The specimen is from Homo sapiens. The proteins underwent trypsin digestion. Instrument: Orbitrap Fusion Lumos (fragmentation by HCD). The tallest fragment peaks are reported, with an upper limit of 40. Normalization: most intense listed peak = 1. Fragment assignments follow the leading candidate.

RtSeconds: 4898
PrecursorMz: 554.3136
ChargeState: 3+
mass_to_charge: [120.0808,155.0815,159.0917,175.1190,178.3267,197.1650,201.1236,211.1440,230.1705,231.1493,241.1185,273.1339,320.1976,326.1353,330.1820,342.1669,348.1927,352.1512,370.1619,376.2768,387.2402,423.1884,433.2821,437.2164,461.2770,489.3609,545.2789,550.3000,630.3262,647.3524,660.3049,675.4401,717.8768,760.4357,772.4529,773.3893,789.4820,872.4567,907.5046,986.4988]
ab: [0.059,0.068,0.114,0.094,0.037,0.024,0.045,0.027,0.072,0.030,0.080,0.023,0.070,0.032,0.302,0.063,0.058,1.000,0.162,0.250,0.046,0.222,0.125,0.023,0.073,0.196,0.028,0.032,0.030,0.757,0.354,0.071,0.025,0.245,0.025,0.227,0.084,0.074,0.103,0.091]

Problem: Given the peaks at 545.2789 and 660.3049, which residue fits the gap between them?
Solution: The distance between the peaks is 115.0260, which fits the residue mass of aspartate (D), 115.0269.

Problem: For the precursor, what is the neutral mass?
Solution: Result 1659.919 Da; calc: (m/z − 1.00728) × 3.

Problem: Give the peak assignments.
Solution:
376.2768  y1
489.3609  y2
675.4401  y3
789.4820  y4
545.2789  b3
660.3049  b4
773.3893  b5
872.4567  b6
986.4988  b7
772.4529  y4-NH3
159.0917  imm W
230.1705  whole tag

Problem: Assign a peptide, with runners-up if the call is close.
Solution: {"(tmt)-EADDIVNWLK(tmt)": 0.99}

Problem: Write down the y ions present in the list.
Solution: y1, y2, y3 and y4.

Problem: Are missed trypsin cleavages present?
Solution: Count: 0.

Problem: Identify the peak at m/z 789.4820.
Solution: The peak at m/z 789.4820 comes from y4, that is, the last 4 residues (NWLK), charge 1+.